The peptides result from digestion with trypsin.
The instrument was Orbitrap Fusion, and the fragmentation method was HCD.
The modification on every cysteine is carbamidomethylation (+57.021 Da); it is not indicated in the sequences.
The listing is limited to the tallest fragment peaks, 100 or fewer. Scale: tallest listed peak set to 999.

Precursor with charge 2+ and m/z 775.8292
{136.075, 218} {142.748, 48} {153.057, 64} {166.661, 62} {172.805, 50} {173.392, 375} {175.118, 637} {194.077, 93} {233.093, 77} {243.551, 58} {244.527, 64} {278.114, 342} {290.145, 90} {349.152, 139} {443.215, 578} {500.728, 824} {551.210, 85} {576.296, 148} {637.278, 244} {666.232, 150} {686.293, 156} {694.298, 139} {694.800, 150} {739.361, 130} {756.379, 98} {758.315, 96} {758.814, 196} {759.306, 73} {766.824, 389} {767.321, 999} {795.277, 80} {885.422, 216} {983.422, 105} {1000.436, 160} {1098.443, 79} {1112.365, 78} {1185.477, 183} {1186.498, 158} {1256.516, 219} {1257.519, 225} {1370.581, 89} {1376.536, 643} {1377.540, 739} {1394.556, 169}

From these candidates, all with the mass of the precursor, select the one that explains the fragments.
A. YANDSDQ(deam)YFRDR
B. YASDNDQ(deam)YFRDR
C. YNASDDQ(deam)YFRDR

Answer C: YNASDDQ(deam)YFRDR. Matched ions (b and y): 13 for A, 12 for B and 15 for C.

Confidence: 99%
Labelled peaks:
mz,ion
767.321,parent-NH3++
500.728,y7++
1377.540,b11 isotope
1376.536,b11
175.118,y1
443.215,y6++
766.824,parent-H2O++
278.114,b2
637.278,y10++
1257.519,y10-NH3 isotope
1256.516,y10-NH3
136.075,imm Y
885.422,y6
1185.477,y9-NH3
1000.436,y7
694.800,y11++ isotope
666.232,b6
576.296,y4-NH3
349.152,b3
694.298,y11++
739.361,y5-NH3
983.422,y7-NH3
756.379,y5
290.145,y2
551.210,b5
795.277,b7
1098.443,y8-NH3